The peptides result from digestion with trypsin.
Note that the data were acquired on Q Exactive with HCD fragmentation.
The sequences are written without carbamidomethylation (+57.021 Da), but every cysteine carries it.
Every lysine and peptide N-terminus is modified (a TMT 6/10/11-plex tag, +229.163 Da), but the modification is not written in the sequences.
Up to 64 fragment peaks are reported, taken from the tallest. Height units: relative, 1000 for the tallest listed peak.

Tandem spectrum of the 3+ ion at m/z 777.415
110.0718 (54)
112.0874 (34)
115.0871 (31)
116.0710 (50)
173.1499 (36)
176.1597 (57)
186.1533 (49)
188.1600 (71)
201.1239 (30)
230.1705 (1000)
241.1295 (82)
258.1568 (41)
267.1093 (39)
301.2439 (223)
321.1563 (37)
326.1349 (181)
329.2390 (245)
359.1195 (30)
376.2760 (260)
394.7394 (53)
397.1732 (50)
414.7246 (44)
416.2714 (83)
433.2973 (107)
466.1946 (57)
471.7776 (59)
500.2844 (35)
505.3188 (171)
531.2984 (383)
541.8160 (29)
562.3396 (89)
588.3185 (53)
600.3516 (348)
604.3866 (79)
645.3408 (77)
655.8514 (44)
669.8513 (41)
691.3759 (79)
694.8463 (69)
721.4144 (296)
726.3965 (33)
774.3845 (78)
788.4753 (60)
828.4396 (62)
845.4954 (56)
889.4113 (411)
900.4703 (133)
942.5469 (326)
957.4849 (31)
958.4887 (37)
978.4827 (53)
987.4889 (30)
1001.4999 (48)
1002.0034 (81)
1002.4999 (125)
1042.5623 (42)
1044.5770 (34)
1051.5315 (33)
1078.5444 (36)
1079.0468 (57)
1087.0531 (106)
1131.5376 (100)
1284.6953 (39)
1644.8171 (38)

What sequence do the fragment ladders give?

Given a precursor m/z of 777.415 and a charge of 3+, the neutral mass equals 2329.223 Da.

y series, read from the C-terminus, beginning at water plus a proton (19.018):
y1 376.2760: +357.2582 = K(+229.16)
y2 505.3188: +129.0428 = E
y3 604.3866: +99.0678 = V
y5 788.4753: +184.0887 = a mass that would fit P + S
y6 845.4954: +57.0201 = G
y7 942.5469: +97.0515 = P
Difference between MH+ and the last y ion: 1387.68 = an unread stretch

Series: b; read from: N-terminus; start: a proton (1.007):
b1 329.2390: +328.2317 = V with the terminal +229.16
b2 416.2714: +87.0324 = S
b3 531.2984: +115.0270 = D
b4 645.3408: +114.0424 = N
b5 774.3845: +129.0437 = E
b6 889.4113: +115.0268 = D
b7 1002.4999: +113.0886 = L/I
b8 1131.5376: +129.0377 = E

Given the precursor mass, the b ion at 1131.5376 and the y ion at 942.5469 break bonds that are 257.15 apart: a mass that would fit R + T

Partial sequence: VSDNEDLE{257.15}PG{184.0887}VEK. L = Leu or Ile.

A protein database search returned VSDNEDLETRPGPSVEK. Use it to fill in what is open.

257.15 = TR (calculated 257.149)
184.0887 = PS (calculated 184.085)
Calculated mass 2329.217 Da; observed 2329.223 Da.

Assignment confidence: firm
Fragment ions:
ion	m/z
cleaved tag	230.1705
b6+	889.4113
b3+	531.2984
y9++	600.3516
y7+	942.5469
y11++	721.4144
y1+	376.2760
b1+	329.2390
a1+	301.2439
y2+	505.3188
y14++	900.4703
b7+	1002.4999
b8+	1131.5376
b2+	416.2714
y16++ isotope	1002.0034
y3+	604.3866
b5+	774.3845
b4+	645.3408
b10++	694.8463
y5+	788.4753
y7++	471.7776
y6+	845.4954
y5++	394.7394
y16++	1001.4999
internal-TR	258.1568
internal-LETR	500.2844
imm(R-NH3)	112.0874
internal-DNE	359.1195